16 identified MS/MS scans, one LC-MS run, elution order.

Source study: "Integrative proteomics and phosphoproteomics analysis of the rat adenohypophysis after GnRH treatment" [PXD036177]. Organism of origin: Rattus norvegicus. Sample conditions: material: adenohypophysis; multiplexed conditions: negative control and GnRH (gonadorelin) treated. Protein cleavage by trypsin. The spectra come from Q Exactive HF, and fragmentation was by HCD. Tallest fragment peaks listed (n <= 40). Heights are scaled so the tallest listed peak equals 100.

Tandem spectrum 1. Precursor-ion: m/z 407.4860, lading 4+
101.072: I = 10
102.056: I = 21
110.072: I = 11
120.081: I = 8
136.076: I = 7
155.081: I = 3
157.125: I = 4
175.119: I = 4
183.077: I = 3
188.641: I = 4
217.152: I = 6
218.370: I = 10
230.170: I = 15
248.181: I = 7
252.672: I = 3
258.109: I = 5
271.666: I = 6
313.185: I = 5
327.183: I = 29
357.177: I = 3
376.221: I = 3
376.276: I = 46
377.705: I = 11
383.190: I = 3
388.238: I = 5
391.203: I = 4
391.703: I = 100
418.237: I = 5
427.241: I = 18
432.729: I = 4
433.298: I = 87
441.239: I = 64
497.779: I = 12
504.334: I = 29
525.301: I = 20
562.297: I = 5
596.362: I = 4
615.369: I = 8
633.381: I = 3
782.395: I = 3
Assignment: [TMT6plex]-ASHQEVLEAGK[TMT6plex]
P(correct): 0.99
Also possible: none
What each peak is:
| m/z | ion |
|---|---|
| 101.072 | Q immonium |
| 102.056 | E immonium |
| 110.072 | H immonium |
| 188.641 | y1^2 |
| 217.152 | y2^2 |
| 230.170 | cleaved tag |
| 252.672 | y3^2 |
| 258.109 | int(QE) |
| 327.183 | b4^2 |
| 357.177 | int(QEV) |
| 376.276 | y1 |
| 383.190 | b5-NH3^2 |
| 388.238 | b2 |
| 391.703 | b5^2 |
| 432.729 | b6-NH3^2 |
| 433.298 | y2 |
| 441.239 | b6^2 |
| 497.779 | b7^2 |
| 504.334 | y3 |
| 525.301 | b3 |
| 562.297 | b8^2 |
| 615.369 | y4-H2O |
| 633.381 | y4 |
| 782.395 | b5 |

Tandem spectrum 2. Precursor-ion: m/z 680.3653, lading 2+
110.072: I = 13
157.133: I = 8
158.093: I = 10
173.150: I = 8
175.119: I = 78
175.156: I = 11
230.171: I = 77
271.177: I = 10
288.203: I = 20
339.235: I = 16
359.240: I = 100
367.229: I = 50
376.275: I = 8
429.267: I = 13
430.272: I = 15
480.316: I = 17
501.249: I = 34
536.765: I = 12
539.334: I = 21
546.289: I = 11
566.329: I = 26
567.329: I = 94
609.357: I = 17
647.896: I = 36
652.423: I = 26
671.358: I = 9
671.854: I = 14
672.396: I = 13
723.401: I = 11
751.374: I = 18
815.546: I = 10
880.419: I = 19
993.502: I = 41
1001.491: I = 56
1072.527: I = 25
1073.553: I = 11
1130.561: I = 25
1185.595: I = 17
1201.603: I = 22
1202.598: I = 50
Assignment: [TMT6plex]-HLENYDAIR
P(correct): 0.99
Also possible: none
What each peak is:
| m/z | ion |
|---|---|
| 110.072 | H immonium |
| 158.093 | y1-NH3 |
| 175.119 | y1 |
| 230.171 | cleaved tag |
| 271.177 | y2-NH3 |
| 288.203 | y2 |
| 339.235 | a1 |
| 359.240 | y3 |
| 367.229 | b1 |
| 480.316 | b2 |
| 501.249 | b6^2 |
| 536.765 | b7^2 |
| 609.357 | b3 |
| 671.358 | precursor-H2O^2 |
| 671.854 | precursor-NH3^2 |
| 723.401 | b4 |
| 751.374 | y6 |
| 880.419 | y7 |
| 993.502 | y8 |
| 1001.491 | b6 |
| 1072.527 | b7 |

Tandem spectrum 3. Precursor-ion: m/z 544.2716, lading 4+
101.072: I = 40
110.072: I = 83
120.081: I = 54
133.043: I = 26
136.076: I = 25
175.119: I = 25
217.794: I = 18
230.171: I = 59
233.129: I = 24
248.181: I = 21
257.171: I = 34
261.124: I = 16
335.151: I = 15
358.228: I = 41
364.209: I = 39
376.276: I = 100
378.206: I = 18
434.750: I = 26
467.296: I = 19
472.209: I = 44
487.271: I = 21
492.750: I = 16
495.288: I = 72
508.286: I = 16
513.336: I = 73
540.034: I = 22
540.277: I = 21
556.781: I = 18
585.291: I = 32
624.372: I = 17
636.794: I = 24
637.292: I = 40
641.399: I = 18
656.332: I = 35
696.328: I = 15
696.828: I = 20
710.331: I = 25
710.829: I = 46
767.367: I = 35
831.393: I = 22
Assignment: [TMT6plex]-QHPYLFSQC[Carbamidomethyl]QAIHC[Carbamidomethyl]R
P(correct): 0.99
Also possible: none
What each peak is:
| m/z | ion |
|---|---|
| 101.072 | Q immonium |
| 110.072 | H immonium |
| 120.081 | F immonium |
| 133.043 | C(cam) immonium |
| 136.076 | Y immonium |
| 175.119 | y1 |
| 230.171 | cleaved tag |
| 233.129 | int(PY-CO) |
| 261.124 | int(PY) |
| 335.151 | y2 |
| 358.228 | b1 |
| 378.206 | b4^2 |
| 434.750 | b5^2 |
| 467.296 | a2 |
| 472.209 | y3 |
| 495.288 | b2 |
| 508.286 | b6^2 |
| 585.291 | y4 |
| 656.332 | y5 |
| 710.331 | y11^2 |
| 767.367 | y6-NH3 |
| 831.393 | y13-H2O^2 |

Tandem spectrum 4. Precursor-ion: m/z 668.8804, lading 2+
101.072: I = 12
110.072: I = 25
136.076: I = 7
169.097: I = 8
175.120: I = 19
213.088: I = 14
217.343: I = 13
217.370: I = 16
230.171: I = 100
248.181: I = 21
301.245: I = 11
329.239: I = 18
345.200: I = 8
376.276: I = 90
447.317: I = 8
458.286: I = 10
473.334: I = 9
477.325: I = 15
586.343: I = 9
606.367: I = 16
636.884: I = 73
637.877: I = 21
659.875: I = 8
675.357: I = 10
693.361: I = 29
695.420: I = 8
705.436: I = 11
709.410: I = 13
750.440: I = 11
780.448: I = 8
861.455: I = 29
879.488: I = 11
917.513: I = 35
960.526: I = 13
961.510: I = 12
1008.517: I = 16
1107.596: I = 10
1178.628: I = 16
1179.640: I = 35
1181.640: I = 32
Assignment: [TMT6plex]-VEEC[Carbamidomethyl]TLK[TMT6plex]
P(correct): 0.99
Also possible: none
What each peak is:
| m/z | ion |
|---|---|
| 230.171 | cleaved tag |
| 301.245 | a1 |
| 329.239 | b1 |
| 376.276 | y1 |
| 458.286 | b2 |
| 659.875 | precursor-H2O^2 |
| 750.440 | y4 |
| 861.455 | y5-H2O |
| 879.488 | y5 |
| 1008.517 | y6 |

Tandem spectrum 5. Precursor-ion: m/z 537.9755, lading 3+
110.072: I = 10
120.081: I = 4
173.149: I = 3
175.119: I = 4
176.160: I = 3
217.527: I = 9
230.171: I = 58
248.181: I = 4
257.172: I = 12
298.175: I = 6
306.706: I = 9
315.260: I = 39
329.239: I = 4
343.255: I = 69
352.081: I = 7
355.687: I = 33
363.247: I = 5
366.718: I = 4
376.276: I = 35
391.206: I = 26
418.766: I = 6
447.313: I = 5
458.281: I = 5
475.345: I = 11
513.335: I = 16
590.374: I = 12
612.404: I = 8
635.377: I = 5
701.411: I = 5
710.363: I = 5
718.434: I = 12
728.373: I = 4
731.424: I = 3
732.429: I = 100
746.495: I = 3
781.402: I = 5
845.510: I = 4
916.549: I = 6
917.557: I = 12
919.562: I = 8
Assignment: [TMT6plex]-DLHDAIQDVK[TMT6plex]
P(correct): 0.98
Also possible: none
What each peak is:
| m/z | ion |
|---|---|
| 110.072 | H immonium |
| 230.171 | cleaved tag |
| 298.175 | b3^2 |
| 355.687 | b4^2 |
| 376.276 | y1 |
| 391.206 | b5^2 |
| 458.281 | b2 |
| 475.345 | y2 |
| 590.374 | y3 |
| 701.411 | y4-NH3 |
| 710.363 | b4 |
| 718.434 | y4 |
| 781.402 | b5 |

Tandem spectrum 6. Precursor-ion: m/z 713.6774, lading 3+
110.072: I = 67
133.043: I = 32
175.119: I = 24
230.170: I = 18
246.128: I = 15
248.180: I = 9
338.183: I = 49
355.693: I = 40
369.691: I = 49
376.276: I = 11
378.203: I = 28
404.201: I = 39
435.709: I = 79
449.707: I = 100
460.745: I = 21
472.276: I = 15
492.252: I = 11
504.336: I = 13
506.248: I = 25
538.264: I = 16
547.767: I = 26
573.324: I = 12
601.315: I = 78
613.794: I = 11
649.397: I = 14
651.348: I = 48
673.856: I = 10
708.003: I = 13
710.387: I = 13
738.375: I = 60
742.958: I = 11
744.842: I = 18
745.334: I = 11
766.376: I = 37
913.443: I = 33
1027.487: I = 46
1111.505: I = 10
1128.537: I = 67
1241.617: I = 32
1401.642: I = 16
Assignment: [TMT6plex]-QNEHC[Carbamidomethyl]LTNFDLAEYR
P(correct): 0.99
Also possible: none
What each peak is:
| m/z | ion |
|---|---|
| 110.072 | H immonium |
| 133.043 | C(cam) immonium |
| 175.119 | y1 |
| 230.170 | cleaved tag |
| 338.183 | y2 |
| 369.691 | b4^2 |
| 449.707 | b5^2 |
| 472.276 | b2 |
| 506.248 | b6^2 |
| 538.264 | y4 |
| 547.767 | b7-H2O^2 |
| 573.324 | a3 |
| 601.315 | b3 |
| 613.794 | b8^2 |
| 651.348 | y5 |
| 708.003 | precursor-NH3^3 |
| 738.375 | b4 |
| 744.842 | b10^2 |
| 766.376 | y6 |
| 913.443 | y7 |
| 1027.487 | y8 |
| 1111.505 | y9-NH3 |
| 1128.537 | y9 |
| 1241.617 | y10 |
| 1401.642 | y11 |

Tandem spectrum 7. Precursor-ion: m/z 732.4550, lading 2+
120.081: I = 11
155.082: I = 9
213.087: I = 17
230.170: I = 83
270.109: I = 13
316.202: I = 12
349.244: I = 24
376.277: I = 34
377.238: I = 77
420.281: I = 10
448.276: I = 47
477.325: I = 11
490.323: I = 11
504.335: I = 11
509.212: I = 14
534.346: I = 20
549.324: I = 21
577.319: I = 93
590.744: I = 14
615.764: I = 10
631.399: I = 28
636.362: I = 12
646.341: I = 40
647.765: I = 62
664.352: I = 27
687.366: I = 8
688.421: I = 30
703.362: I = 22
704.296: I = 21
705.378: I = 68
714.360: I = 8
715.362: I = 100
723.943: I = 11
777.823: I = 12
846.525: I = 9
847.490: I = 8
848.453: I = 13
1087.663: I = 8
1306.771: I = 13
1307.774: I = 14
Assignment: [TMT6plex]-FLQTQLQK[TMT6plex]
P(correct): 0.99
Also possible: none
What each peak is:
| m/z | ion |
|---|---|
| 120.081 | F immonium |
| 230.170 | cleaved tag |
| 349.244 | a1 |
| 376.277 | y1 |
| 377.238 | b1 |
| 490.323 | b2 |
| 504.335 | y2 |
| 723.943 | precursor-NH3^2 |
| 846.525 | y5 |
| 847.490 | b5 |
| 1087.663 | y7 |

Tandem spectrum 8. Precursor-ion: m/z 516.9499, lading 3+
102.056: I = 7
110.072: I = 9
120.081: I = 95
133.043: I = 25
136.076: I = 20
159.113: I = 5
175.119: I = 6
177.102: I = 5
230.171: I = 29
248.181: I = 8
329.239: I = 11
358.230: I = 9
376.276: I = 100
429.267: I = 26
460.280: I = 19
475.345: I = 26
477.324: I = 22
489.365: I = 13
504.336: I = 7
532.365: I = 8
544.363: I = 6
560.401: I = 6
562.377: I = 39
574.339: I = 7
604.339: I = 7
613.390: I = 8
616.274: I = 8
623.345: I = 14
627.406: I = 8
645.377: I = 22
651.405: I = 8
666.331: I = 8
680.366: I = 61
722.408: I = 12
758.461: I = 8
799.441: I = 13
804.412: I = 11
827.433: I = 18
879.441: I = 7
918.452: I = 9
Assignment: [TMT6plex]-VMYGFC[Carbamidomethyl]SVK[TMT6plex]
P(correct): 0.99
Also possible: none
What each peak is:
| m/z | ion |
|---|---|
| 120.081 | F immonium |
| 133.043 | C(cam) immonium |
| 136.076 | Y immonium |
| 230.171 | cleaved tag |
| 329.239 | b1 |
| 376.276 | y1 |
| 460.280 | b2 |
| 475.345 | y2 |
| 544.363 | y3-H2O |
| 562.377 | y3 |
| 623.345 | b3 |
| 680.366 | b4 |
| 722.408 | y4 |
| 799.441 | a5 |
| 827.433 | b5 |

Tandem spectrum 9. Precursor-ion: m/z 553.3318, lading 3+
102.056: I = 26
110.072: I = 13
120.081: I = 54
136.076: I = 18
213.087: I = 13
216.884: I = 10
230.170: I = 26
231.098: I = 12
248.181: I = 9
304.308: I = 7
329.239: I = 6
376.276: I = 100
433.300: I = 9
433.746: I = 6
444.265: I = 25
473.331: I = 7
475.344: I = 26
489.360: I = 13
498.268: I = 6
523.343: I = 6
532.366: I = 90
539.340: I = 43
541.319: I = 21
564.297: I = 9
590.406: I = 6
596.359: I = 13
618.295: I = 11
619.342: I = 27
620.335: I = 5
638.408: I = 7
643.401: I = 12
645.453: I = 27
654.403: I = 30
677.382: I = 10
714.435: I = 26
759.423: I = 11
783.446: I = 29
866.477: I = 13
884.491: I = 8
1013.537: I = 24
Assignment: [TMT6plex]-VDPLETEIGVK[TMT6plex]
P(correct): 0.99
Also possible: none
What each peak is:
| m/z | ion |
|---|---|
| 102.056 | E immonium |
| 213.087 | int(DP) |
| 230.170 | cleaved tag |
| 231.098 | int(ET) |
| 329.239 | b1 |
| 376.276 | y1 |
| 444.265 | b2 |
| 475.344 | y2 |
| 532.366 | y3 |
| 541.319 | b3 |
| 645.453 | y4 |
| 654.403 | b4 |
| 783.446 | b5 |
| 866.477 | b6-H2O |
| 884.491 | b6 |
| 1013.537 | b7 |

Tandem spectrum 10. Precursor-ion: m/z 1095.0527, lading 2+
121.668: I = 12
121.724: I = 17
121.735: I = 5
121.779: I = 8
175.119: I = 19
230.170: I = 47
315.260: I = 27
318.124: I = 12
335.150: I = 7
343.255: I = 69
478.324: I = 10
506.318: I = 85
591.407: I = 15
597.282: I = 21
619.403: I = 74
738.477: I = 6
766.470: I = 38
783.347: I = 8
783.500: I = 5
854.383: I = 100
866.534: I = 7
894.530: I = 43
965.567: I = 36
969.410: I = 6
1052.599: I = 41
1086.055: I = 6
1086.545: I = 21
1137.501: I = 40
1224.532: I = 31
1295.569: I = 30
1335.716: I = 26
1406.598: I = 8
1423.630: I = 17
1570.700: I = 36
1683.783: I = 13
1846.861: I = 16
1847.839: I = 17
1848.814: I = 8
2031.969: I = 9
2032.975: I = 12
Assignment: [TMT6plex]-LYIFQASPADAGEYVC[Carbamidomethyl]R
P(correct): 0.99
Also possible: none
What each peak is:
| m/z | ion |
|---|---|
| 175.119 | y1 |
| 230.170 | cleaved tag |
| 315.260 | a1 |
| 318.124 | y2-NH3 |
| 335.150 | y2 |
| 343.255 | b1 |
| 478.324 | a2 |
| 506.318 | b2 |
| 591.407 | a3 |
| 597.282 | y4 |
| 619.403 | b3 |
| 738.477 | a4 |
| 766.470 | b4 |
| 783.347 | y6 |
| 854.383 | y7 |
| 866.534 | a5 |
| 894.530 | b5 |
| 965.567 | b6 |
| 969.410 | y8 |
| 1052.599 | b7 |
| 1086.545 | precursor-NH3^2 |
| 1137.501 | y10 |
| 1224.532 | y11 |
| 1295.569 | y12 |
| 1335.716 | b10 |
| 1406.598 | y13-NH3 |
| 1423.630 | y13 |
| 1570.700 | y14 |
| 1683.783 | y15 |
| 1846.861 | y16 |

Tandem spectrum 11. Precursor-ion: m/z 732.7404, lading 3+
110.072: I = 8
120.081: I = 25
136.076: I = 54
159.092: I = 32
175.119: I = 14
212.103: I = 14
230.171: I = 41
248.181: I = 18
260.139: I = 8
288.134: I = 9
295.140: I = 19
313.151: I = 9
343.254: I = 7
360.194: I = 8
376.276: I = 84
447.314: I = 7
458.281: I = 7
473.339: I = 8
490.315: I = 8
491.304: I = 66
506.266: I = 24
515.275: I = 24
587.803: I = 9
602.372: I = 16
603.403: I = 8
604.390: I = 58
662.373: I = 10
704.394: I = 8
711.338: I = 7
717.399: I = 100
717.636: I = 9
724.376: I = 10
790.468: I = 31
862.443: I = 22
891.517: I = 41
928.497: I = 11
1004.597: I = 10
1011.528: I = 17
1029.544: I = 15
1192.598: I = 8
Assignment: [TMT6plex]-ATSIDPNTYITWIDK[TMT6plex]
P(correct): 0.99
Also possible: none
What each peak is:
| m/z | ion |
|---|---|
| 136.076 | Y immonium |
| 159.092 | W immonium |
| 212.103 | int(PN) |
| 230.171 | cleaved tag |
| 260.139 | int(TW-CO) |
| 288.134 | int(TW) |
| 295.140 | int(PNT-H2O) |
| 313.151 | int(PNT) |
| 376.276 | y1 |
| 491.304 | y2 |
| 602.372 | b4 |
| 604.390 | y3 |
| 717.399 | b5 |
| 790.468 | y4 |
| 891.517 | y5 |
| 928.497 | b7 |
| 1004.597 | y6 |
| 1011.528 | b8-H2O |
| 1029.544 | b8 |
| 1192.598 | b9 |

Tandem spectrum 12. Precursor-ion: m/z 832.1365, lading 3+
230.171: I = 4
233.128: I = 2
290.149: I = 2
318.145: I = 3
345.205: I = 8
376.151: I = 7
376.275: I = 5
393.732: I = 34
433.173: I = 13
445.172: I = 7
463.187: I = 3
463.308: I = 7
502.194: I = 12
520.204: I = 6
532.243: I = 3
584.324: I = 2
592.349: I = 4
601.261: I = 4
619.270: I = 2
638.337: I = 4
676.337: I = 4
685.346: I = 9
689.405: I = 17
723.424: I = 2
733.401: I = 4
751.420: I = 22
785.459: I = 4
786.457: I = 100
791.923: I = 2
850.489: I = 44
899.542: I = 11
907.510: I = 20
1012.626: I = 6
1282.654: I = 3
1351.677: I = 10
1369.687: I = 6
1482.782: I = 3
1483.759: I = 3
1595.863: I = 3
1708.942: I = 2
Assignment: [TMT6plex]-FSSSIVGPYDSIILPPESK[TMT6plex]
P(correct): 0.99
Also possible: none
What each peak is:
| m/z | ion |
|---|---|
| 230.171 | cleaved tag |
| 318.145 | int(GPY) |
| 345.205 | y4^2 |
| 376.151 | int(PYD) |
| 376.275 | y1 |
| 393.732 | y5^2 |
| 433.173 | int(GPYD) |
| 463.187 | int(PYDS) |
| 463.308 | y2 |
| 592.349 | y3 |
| 638.337 | b4 |
| 689.405 | y4 |
| 723.424 | a5 |
| 751.420 | b5 |
| 786.457 | y5 |
| 850.489 | b6 |
| 899.542 | y6 |
| 907.510 | b7 |
| 1012.626 | y7 |
| 1282.654 | b10 |
| 1351.677 | b11-H2O |
| 1369.687 | b11 |
| 1482.782 | b12 |
| 1595.863 | b13 |
| 1708.942 | b14 |

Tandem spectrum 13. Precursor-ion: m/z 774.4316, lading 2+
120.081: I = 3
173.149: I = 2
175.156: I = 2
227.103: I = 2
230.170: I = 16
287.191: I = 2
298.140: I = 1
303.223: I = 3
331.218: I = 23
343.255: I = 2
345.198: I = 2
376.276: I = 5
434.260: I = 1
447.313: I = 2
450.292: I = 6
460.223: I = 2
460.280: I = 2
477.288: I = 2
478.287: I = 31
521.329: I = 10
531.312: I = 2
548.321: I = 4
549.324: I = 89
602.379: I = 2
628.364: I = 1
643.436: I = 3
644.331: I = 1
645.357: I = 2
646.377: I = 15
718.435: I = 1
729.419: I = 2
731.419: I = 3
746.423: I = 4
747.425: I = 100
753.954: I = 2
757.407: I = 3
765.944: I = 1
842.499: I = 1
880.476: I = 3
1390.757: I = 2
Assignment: [TMT6plex]-DDFVTAFFK[TMT6plex]
P(correct): 0.90
Also possible: none
What each peak is:
| m/z | ion |
|---|---|
| 120.081 | F immonium |
| 230.170 | cleaved tag |
| 345.198 | b1 |
| 376.276 | y1 |
| 460.223 | b2 |
| 842.499 | y5 |

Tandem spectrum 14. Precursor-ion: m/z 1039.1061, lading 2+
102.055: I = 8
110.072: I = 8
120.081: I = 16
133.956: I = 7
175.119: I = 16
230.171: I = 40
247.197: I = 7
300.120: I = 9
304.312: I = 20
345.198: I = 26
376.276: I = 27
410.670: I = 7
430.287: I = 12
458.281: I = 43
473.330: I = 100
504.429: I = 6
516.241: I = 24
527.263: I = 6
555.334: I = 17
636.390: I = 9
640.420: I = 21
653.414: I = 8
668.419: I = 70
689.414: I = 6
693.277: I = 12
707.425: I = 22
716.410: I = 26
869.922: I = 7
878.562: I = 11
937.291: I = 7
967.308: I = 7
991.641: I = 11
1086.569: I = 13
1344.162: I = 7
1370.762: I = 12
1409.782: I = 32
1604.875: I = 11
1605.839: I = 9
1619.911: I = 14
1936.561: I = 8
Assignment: [TMT6plex]-DLPIPLITYDAYPK[TMT6plex]
P(correct): 0.99
Also possible: none
What each peak is:
| m/z | ion |
|---|---|
| 230.171 | cleaved tag |
| 345.198 | b1 |
| 376.276 | y1 |
| 430.287 | a2 |
| 458.281 | b2 |
| 473.330 | y2 |
| 555.334 | b3 |
| 636.390 | y3 |
| 640.420 | a4 |
| 668.419 | b4 |
| 689.414 | y4-H2O |
| 707.425 | y4 |
| 878.562 | b6 |
| 991.641 | b7 |
| 1086.569 | y7 |
| 1370.762 | b10 |
| 1409.782 | y10 |
| 1604.875 | b12 |
| 1619.911 | y12 |

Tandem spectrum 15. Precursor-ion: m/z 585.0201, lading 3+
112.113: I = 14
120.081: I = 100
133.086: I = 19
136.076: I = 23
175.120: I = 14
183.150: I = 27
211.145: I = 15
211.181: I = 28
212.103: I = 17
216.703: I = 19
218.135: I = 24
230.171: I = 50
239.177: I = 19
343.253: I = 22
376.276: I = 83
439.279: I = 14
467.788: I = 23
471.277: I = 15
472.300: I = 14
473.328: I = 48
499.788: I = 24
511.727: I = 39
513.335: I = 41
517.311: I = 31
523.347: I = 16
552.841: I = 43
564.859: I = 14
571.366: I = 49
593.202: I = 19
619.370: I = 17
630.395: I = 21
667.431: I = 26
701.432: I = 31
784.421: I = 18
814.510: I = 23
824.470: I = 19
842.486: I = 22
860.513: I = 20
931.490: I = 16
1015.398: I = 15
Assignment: [TMT6plex]-LLDPSSPLALALSAR
P(correct): 0.99
Also possible: none
What each peak is:
| m/z | ion |
|---|---|
| 175.120 | y1 |
| 230.171 | cleaved tag |
| 343.253 | b1 |
| 517.311 | y5 |
| 571.366 | b3 |
| 630.395 | y6 |
| 701.432 | y7 |
| 814.510 | y8 |
| 824.470 | b6-H2O |
| 842.486 | b6 |

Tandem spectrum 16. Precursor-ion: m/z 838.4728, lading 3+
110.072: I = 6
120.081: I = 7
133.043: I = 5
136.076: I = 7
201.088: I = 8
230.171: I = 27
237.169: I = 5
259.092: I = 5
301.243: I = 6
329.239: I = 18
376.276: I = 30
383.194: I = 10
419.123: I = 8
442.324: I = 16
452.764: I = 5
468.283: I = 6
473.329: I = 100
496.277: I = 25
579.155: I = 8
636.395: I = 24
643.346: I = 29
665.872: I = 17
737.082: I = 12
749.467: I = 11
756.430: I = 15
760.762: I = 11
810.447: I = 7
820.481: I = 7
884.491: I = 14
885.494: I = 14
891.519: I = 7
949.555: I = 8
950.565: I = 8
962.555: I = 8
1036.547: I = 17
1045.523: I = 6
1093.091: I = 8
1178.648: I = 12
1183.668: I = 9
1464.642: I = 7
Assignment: [TMT6plex]-VLPFFERPDFQLFTGNK[TMT6plex]
P(correct): 0.90
Also possible: none
What each peak is:
| m/z | ion |
|---|---|
| 120.081 | F immonium |
| 230.171 | cleaved tag |
| 301.243 | a1 |
| 329.239 | b1 |
| 376.276 | y1 |
| 442.324 | b2 |
| 665.872 | b9^2 |
| 891.519 | y6-NH3 |
| 962.555 | b6 |
| 1036.547 | y15^2 |
| 1093.091 | y16^2 |
| 1183.668 | y8 |